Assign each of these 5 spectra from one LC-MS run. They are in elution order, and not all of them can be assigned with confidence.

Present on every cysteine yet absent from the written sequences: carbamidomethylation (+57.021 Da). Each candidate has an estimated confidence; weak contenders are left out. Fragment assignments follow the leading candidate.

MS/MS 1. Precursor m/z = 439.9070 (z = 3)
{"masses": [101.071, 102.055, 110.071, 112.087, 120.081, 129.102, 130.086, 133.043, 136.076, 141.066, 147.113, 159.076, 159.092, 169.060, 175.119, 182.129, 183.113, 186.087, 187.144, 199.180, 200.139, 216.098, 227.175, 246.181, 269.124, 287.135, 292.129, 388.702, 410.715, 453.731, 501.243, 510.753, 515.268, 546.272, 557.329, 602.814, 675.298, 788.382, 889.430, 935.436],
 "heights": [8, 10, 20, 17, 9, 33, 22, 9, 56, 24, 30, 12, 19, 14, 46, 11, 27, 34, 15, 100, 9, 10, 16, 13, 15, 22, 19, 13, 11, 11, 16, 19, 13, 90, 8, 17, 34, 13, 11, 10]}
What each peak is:
imm. R-NH3	112.09
imm. C(cam)	133.04
y1	175.12
int. AN	186.09
a2	199.18
int. NT	216.10
b2	227.18
int. ANT-H2O	269.12
int. ANT	287.14
y7^2+	453.73
y8^2+	510.75
y4-NH3	515.27
y9^2+	546.27
y10^2+	602.81
y5-NH3	675.30
y6-NH3	788.38
y7-NH3	889.43
Top hit: LIANTLCNSRR
P(correct): 0.99
Could also be: none

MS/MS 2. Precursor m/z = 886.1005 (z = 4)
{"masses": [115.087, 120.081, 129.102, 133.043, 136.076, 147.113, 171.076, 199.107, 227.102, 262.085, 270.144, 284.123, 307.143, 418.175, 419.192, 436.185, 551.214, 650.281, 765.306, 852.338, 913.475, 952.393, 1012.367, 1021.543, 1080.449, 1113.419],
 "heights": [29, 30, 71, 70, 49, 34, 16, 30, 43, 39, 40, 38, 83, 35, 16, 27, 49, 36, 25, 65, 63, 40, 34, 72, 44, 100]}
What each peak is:
imm. F	120.08
y1-H2O	129.10
a1	133.04
imm. Y	136.08
y1	147.11
int. PE-CO	199.11
int. PE	227.10
b2	262.09
int. PEG	284.12
y2	307.14
y3-H2O	418.18
y3	436.19
y4	551.21
y5	650.28
y6	765.31
y7	852.34
b8	952.39
y8	1012.37
b9	1080.45
y9	1113.42
Top hit: CTNTRDGFQCGPCPEGYTGNGVTCSDVDECK
P(correct): 0.90
Could also be: none

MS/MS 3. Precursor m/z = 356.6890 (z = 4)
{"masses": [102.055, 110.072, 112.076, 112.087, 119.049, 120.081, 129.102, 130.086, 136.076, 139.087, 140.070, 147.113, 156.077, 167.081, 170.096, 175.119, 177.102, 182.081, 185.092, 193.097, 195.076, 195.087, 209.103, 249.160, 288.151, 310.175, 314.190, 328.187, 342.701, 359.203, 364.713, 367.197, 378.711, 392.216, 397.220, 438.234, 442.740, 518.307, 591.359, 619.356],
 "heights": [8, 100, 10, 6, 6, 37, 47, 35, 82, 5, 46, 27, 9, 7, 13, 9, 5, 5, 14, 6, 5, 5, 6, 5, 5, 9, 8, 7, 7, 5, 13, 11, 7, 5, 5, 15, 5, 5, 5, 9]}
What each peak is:
a1	102.06
imm. H	110.07
imm. R-NH3	112.09
imm. F	120.08
y1-H2O	129.10
y1-NH3	130.09
imm. Y	136.08
y1	147.11
int. HA	209.10
y5^2+	288.15
y2	310.18
int. TTR	359.20
y3	367.20
y4	438.23
int. TRLF	518.31
Top hit: ETTTRLFHAGYK
P(correct): 0.90
Could also be: none

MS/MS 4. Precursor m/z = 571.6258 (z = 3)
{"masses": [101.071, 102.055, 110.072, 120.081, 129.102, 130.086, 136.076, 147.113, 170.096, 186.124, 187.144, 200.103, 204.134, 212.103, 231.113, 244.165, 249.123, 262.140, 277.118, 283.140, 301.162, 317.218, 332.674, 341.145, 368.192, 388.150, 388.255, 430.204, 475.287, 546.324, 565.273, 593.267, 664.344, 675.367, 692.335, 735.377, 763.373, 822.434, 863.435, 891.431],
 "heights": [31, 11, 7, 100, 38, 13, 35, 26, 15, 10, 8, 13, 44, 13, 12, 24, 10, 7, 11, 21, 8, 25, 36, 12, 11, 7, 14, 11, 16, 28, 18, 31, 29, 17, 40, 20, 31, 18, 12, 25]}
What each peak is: -
Top hit: no confident match

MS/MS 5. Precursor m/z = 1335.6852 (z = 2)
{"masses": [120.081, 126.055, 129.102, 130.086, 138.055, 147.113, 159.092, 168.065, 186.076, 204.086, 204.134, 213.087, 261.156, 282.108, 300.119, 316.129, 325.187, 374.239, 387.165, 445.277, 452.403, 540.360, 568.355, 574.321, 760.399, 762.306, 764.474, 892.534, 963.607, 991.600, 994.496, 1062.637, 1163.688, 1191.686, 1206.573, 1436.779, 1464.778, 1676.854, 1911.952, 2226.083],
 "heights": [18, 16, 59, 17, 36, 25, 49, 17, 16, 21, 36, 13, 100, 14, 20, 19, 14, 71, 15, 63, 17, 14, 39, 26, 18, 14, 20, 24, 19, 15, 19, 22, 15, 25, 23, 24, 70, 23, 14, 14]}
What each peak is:
imm. F	120.08
y1-H2O	129.10
y1-NH3	130.09
y1	147.11
imm. W	159.09
y2	204.13
int. PD	213.09
y3	261.16
int. PDS-H2O	282.11
int. PDS	300.12
int. WE	316.13
int. QPV	325.19
y4	374.24
int. WEA	387.17
y5	445.28
a5	540.36
b5	568.36
y6	574.32
y7	760.40
int. PDSFWE	762.31
b7	764.47
b8	892.53
a9	963.61
b9	991.60
y9	994.50
b10	1062.64
a11	1163.69
b11	1191.69
y11	1206.57
a14	1436.78
b14	1464.78
b16	1676.85
b20	2226.08
Top hit: VLRAQPVQVAEGSEPDSFWEALGGK
P(correct): 0.99
Could also be: none

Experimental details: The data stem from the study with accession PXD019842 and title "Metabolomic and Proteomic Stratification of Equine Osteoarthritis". Taxonomy: Equus caballus. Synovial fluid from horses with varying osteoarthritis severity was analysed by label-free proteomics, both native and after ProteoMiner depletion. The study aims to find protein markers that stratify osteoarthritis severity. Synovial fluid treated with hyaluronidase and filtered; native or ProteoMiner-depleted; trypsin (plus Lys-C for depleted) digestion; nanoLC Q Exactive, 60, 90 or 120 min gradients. Recorded for this sample: material: synovial fluid; extract: ProteoMiner depleted. Cleavage enzyme: trypsin. Instrument of acquisition: Q Exactive.